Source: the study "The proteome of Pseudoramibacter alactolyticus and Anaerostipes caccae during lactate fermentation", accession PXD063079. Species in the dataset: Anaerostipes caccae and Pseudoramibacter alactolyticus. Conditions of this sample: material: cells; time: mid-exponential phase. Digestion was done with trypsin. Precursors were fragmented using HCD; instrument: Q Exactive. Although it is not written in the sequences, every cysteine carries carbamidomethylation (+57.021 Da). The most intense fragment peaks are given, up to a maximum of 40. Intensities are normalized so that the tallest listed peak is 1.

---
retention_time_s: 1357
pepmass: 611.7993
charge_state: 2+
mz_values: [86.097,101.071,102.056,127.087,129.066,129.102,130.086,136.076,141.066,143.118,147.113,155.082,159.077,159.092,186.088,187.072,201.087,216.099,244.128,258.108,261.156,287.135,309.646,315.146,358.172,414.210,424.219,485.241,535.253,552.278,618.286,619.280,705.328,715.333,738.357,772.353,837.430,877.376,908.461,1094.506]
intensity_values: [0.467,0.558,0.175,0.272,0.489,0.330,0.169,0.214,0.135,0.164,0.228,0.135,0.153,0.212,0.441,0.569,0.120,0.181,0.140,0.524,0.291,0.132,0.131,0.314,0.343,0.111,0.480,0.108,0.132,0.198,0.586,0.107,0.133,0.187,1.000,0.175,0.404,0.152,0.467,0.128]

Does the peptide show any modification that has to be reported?
None to report.

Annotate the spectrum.
101.071 [a_2], 102.056 [imm. E], 129.066 [b_2], 129.102 [y_1-H2O], 130.086 [y_1-NH3], 136.076 [imm. Y], 147.113 [y_1], 159.077 [GE-CO internal], 159.092 [imm. W], 186.088 [b_3], 187.072 [GE internal], 201.087 [EA internal], 244.128 [y_2-NH3], 258.108 [AGE internal], 261.156 [y_2], 315.146 [WQ internal], 424.219 [y_3], 485.241 [b_6], 535.253 [y_4-NH3], 552.278 [y_4], 738.357 [y_5], 837.430 [y_6], 908.461 [y_7]

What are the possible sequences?
GAGEAVWQYNK
Chance of being right: 0.99

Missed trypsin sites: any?
Missed sites: 0.